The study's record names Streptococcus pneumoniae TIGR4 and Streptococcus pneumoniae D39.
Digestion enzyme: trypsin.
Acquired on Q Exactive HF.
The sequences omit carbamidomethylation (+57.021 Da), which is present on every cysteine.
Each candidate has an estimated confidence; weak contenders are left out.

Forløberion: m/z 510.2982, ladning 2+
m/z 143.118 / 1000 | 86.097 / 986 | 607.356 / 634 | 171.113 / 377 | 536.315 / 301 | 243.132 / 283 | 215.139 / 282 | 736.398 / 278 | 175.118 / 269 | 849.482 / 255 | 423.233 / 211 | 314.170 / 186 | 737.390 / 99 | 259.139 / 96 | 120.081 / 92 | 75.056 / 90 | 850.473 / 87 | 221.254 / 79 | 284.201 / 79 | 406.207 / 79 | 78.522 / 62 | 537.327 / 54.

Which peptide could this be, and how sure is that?
GILEALFTR 99%

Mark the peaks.
y1 175.118 | y3 423.233 | y4 536.315 | y5 607.356 | y6 736.398 | y7 849.482 | b2 171.113 | b3 284.201 | y2-17 259.139 | y3-17 406.207 | a2 143.118 | int. LE-28 215.139 | int. LE 243.132 | int. LEA 314.170 | L/I immonium 86.097 | F immonium 120.081

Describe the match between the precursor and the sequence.
Using the theoretical m/z of 510.2978, one obtains an error of +0.7 ppm.

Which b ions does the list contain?
b2 and b3.